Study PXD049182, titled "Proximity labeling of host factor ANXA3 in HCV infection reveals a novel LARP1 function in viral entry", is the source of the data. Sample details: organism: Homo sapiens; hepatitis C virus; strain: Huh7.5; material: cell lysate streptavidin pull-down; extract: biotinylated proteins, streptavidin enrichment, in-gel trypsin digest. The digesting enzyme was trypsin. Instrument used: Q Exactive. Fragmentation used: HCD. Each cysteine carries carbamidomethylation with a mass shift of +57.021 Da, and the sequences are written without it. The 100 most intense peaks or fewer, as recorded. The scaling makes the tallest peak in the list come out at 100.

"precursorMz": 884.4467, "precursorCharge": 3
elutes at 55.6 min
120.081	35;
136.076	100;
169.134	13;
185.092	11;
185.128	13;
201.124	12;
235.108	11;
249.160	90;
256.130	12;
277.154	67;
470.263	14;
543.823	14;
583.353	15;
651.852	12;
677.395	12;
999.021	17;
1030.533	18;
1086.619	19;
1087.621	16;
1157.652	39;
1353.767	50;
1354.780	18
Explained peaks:
136.076: Imm-Y
249.160: a2
277.154: b2
1353.767: y13
1157.652: y11
120.081: Imm-F
1086.619: y10
1030.533: y19 2+
1354.780: y13 isotope
1087.621: y10 isotope
583.353: y5
543.823: y10 2+
470.263: y4
185.128: y1
201.124: int(LS)
677.395: y13 2+
235.108: int(YA)
185.092: int(PS)
Leading candidate: IYAEDPSNNFM[+15.9949]PVAGPLVHLSTPR[+10.0083]
Match confidence: 90%
Mods: oxidation on M11 and a heavy SILAC label on R24
Formula: C112[13C]6H181N27[15N]4O36S
Calculated mass: 2650.3089 Da
Precursor error: +3.5 ppm
Backbone bonds with an ion: 8 of 23
Neutral mass: 2650.318 Da
Residues the ladder does not order: I1-Y2, A3-D5, P6-M11, P12-V13, G15-H19, S21-P23